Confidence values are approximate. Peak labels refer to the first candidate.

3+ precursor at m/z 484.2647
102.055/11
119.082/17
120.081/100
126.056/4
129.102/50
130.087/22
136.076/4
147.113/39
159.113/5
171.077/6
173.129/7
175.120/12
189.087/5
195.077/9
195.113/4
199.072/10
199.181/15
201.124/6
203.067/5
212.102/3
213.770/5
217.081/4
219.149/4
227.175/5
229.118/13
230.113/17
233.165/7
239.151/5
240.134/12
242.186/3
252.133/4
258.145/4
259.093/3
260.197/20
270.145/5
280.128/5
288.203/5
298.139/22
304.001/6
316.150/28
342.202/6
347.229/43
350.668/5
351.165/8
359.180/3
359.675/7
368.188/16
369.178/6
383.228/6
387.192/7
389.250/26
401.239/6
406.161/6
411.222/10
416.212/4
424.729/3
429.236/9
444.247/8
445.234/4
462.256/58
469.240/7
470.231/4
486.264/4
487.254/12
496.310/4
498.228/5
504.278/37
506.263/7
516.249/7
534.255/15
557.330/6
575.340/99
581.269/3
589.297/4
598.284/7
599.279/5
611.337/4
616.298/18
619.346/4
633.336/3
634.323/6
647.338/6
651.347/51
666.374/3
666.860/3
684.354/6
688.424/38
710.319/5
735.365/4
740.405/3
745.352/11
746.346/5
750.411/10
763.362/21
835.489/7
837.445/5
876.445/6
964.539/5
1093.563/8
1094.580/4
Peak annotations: y1 +K 147.113, y2 +L 260.197, y3 +S 347.229, y4 +D 462.256, y5 +L 575.340, y6 +L 688.424, y7 +F 835.489, y8 +E 964.539, y10^2 +KE 611.337, b2 +TQ 230.113, b4 +KE 487.254, b5 +E 616.298, b6 +F 763.362, b7 +L 876.445, y1-H2O 129.102, y1-NH3 130.087, y2-H2O 242.186, y4-H2O 444.247, y4-NH3 445.234, y5-H2O 557.330, y11-NH3^2 666.860, b2-H2O 212.102, b4-H2O 469.240, b5-H2O 598.284, b6-H2O 745.352, b8-H2O^2 486.264, a6 735.365, internal SL-CO 173.129, internal LL-CO 199.181, internal SL 201.124, internal DS 203.067, internal LL 227.175, internal LD 229.118, internal KE-H2O 240.134, internal KE 258.145, internal EE 259.093, internal LLD 342.202, internal EEF 406.161, internal LLDS 429.236, internal KEEF 534.255, imm E 102.055, imm F 120.081
Suggested sequence: TQKEEFLLDSLK, probability 0.99
Mods: none
Chemical formula: C65H107N15O22
Mass error: +0.5 ppm
Share of listed intensity explained: 61%
Bonds covered: 9 of 11
Protein: ATP synthase subunit delta (atpH, A0AAI8MMW3)
Position in protein: 51-62
Precursor neutral mass: 1449.772 Da
Residues the ladder does not order: T1-Q2, K3-E4
Another precursor seems to contribute: ESVFDTLR (2+, m/z 483.75): y1 175.120, b2 217.081, y2 288.203, b3 316.150, y3 389.250, y4 504.278, y5 651.347, y6 750.411, y7 837.445

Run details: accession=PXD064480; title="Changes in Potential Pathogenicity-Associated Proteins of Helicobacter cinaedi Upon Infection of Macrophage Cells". The sample analysed here came from Helicobacter cinaedi CCUG 18818 = ATCC BAA-847. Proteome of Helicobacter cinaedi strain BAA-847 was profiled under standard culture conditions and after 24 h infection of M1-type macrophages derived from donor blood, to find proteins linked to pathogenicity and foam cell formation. Experimental condition: strain: ATCC BAA-847. Protease: trypsin. What were the spectra measured on? Q Exactive HF.